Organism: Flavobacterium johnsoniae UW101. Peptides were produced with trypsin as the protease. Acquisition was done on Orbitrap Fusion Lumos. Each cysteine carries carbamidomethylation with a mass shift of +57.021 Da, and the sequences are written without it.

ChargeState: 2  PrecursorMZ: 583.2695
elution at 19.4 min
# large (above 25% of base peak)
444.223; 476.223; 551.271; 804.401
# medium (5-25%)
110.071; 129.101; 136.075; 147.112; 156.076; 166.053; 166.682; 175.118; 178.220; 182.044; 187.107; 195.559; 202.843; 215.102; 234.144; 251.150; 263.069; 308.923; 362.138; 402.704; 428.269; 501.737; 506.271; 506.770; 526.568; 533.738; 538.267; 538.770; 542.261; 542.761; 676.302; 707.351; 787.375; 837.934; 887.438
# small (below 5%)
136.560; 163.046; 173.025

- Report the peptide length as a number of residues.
  10 amino acid residues.

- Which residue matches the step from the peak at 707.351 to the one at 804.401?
  Gap: 97.050 | Match: proline (P) | Residue mass: 97.053

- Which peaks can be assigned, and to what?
  147.112 y1+
234.144 y2+
707.351 y6+
804.401 y7+
402.704 y7++
476.223 y8++
533.738 y9++
215.102 b2+
362.138 b3+
129.101 y1-H2O+
787.375 y7-NH3+
887.438 y8-CH4SO+
444.223 y8-CH4SO++
501.737 y9-CH4SO++
187.107 a2+
551.271 precursor-CH4SO++
263.069 int(DM[+15.9949])

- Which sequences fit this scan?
  VDM[+15.9949]PGMRESK
Estimated confidence: very high, 99%
Not ruled out: -

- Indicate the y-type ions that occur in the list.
  y1, y2, y6, y7, y8 and y9.

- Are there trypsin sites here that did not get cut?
  The missed-cleavage count is 1, with no cut after R7.